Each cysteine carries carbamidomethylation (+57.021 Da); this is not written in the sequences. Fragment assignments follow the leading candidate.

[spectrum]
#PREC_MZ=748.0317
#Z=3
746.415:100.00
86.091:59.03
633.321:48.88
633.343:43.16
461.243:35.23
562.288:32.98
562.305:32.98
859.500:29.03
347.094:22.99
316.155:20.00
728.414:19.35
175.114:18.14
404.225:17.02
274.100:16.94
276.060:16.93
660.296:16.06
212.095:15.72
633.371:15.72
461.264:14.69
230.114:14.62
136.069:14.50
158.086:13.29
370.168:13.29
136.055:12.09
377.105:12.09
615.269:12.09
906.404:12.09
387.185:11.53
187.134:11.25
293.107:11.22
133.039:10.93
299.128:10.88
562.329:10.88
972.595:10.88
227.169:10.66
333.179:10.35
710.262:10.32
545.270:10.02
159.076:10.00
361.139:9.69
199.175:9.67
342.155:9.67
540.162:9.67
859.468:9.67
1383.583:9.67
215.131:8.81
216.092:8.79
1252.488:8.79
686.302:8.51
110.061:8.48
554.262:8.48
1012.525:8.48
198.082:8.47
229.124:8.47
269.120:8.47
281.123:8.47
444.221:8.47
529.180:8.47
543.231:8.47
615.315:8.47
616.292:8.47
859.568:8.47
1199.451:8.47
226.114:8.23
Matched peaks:
404.23 y4
461.24 y5 +G
562.29 y6 +T
633.32 y7 +A
746.42 y8 +I
859.50 y9 +I
972.60 y10 +L
387.19 b4
660.30 b7 +SGE
1199.45 b11
1383.58 b13 +AL
444.22 y5-NH3
545.27 y6-NH3
615.32 y7-H2O
728.41 y8-H2O
1252.49 b12-H2O
230.11 int(ATG)
Suggested sequence: LTGDSGEYTCDALIIATGASAR
Chance of being right: 0.90
Mods: only the fixed ones; Molecular formula: C93H152N26O36S; Theoretical neutral mass: 2241.0583 Da; Error: +6.7 ppm; Explained intensity: 38%; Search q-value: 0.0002; Order not shown by the fragments: L1-D4, S5-E7, Y8-D11, A19-R22

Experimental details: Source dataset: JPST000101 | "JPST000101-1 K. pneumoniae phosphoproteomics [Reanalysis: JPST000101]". Organism(s): Klebsiella pneumoniae. Experimental condition: extract: phosphopeptide enrichment. Cleaved with trypsin. Data were collected on TripleTOF 5600.